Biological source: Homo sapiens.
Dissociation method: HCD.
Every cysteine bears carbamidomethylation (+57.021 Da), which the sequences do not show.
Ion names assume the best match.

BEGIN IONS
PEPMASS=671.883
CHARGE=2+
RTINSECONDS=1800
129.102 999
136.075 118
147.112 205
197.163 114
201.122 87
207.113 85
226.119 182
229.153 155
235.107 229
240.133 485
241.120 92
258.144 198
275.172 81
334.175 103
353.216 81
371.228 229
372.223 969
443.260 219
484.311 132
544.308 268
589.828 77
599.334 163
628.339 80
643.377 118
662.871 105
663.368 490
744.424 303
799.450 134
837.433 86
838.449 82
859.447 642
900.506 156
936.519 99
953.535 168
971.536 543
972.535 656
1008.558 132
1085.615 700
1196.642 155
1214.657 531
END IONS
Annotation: 129.102 = y_1-H2O, 147.112 = y_1, 201.122 = internal-TV, 226.119 = internal-PQ, 240.133 = b_2-H2O, 241.120 = b_2-NH3, 258.144 = b_2, 275.172 = y_2, 353.216 = b_3-H2O, 371.228 = b_3, 372.223 = y_3, 443.260 = y_4, 484.311 = b_4, 544.308 = y_5, 589.828 = b_11-H2O++, 599.334 = b_5, 643.377 = y_6, 662.871 = precursor-H2O++, 663.368 = precursor-NH3++, 744.424 = y_7, 799.450 = b_7, 859.447 = y_8, 900.506 = b_8, 953.535 = b_9-H2O, 971.536 = b_9, 972.535 = y_9, 1085.615 = y_10, 1196.642 = b_11, 1214.657 = y_11
Potential peptides:
* KELLDTVTAPQK [99%]
Calculated mass: 1341.7504 Da
Residues whose order the peaks leave open: none